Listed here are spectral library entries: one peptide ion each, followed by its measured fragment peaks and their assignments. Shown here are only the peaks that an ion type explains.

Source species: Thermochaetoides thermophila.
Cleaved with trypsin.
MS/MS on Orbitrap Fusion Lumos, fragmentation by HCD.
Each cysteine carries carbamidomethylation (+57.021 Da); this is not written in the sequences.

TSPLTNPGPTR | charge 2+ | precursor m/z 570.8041
183.149 (238) (int. PL-CO)
185.092 (17) (int. SP)
189.087 (109) (b2)
211.144 (156) (int. PL)
258.144 (26) (a3)
264.150 (23) (y5++)
268.129 (40) (b3-H2O)
294.181 (41) (int. PLT-H2O)
312.191 (106) (int. PLT)
371.229 (18) (a4)
373.220 (33) (y3)
381.214 (21) (b4-H2O)
399.223 (39) (b4)
426.234 (71) (int. PLTN)
430.242 (33) (y4)
467.758 (213) (y9-H2O++)
468.254 (55) (y9-NH3++)
476.763 (999) (y9++)
482.260 (26) (b5-H2O)
511.273 (24) (y10-H2O++)
520.280 (40) (y10++)
527.293 (597) (y5)
641.335 (257) (y6)
742.383 (624) (y7)
855.467 (193) (y8)
952.518 (429) (y9)
ID confidence: very strong

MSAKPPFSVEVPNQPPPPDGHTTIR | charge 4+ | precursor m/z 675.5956
184.108 (34) (int. PN-CO)
191.085 (37) (a2)
195.113 (58) (int. PP)
200.140 (32) (int. AK)
212.103 (308) (int. PN)
219.080 (47) (b2)
243.109 (57) (int. NQ)
272.107 (36) (b3-H2O)
340.162 (425) (int. PNQ)
342.181 (34) (int. PPF)
342.693 (52) (y6++)
396.545 (52) (y11+++)
423.713 (34) (b8++)
429.214 (33) (int. PPFS)
437.215 (67) (int. PNQP)
439.230 (26) (y12+++)
448.733 (87) (y8++)
464.242 (66) (b9-H2O++)
473.248 (36) (b9++)
490.299 (57) (y4)
497.260 (491) (y9++)
504.250 (69) (int. PPPPD)
509.596 (157) (y14+++)
528.282 (57) (int. PPFSV)
536.781 (28) (y10-H2O++)
537.769 (119) (b10++)
545.786 (492) (y10++)
585.307 (28) (y11-H2O++)
594.313 (999) (y11++)
649.337 (50) (y12-H2O++)
649.831 (113) (y12-NH3++)
657.325 (183) (int. PPFSVE)
684.379 (208) (y6)
755.378 (50) (y14-NH3++)
759.387 (48) (b7)
763.890 (137) (y14++)
799.405 (37) (y7)
828.408 (71) (b8-H2O)
846.419 (147) (b8)
896.459 (221) (y8)
945.487 (120) (b9)
993.511 (368) (y9)
1056.520 (31) (b10-H2O)
1074.529 (346) (b10)
1090.564 (459) (y10)
1145.603 (51) (a11)
1155.588 (38) (b11-H2O)
1173.598 (328) (b11)
1187.617 (477) (y11)
ID confidence: very strong

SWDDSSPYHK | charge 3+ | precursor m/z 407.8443
185.056 (400) (int. DS-H2O)
203.066 (337) (int. DS)
231.061 (419) (int. DD)
233.128 (52) (int. PY-CO)
246.124 (999) (a2)
261.124 (41) (int. PY)
266.161 (306) (y2-H2O)
272.647 (180) (y4++)
274.118 (341) (b2)
284.172 (514) (y2)
300.082 (178) (int. DDS-H2O)
301.130 (202) (int. YH)
302.113 (47) (int. WD)
307.158 (48) (y5-H2O++)
316.164 (64) (y5++)
318.093 (127) (int. DDS)
359.680 (42) (y6++)
389.146 (80) (b3)
398.182 (164) (int. PYH)
447.235 (222) (y3)
474.706 (89) (y8++)
485.215 (46) (int. SPYH)
504.172 (57) (b4)
526.277 (92) (y4-H2O)
544.287 (765) (y4)
613.310 (47) (y5-H2O)
631.319 (245) (y5)
718.351 (345) (y6)
833.378 (73) (y7)
948.404 (100) (y8)
ID confidence: very strong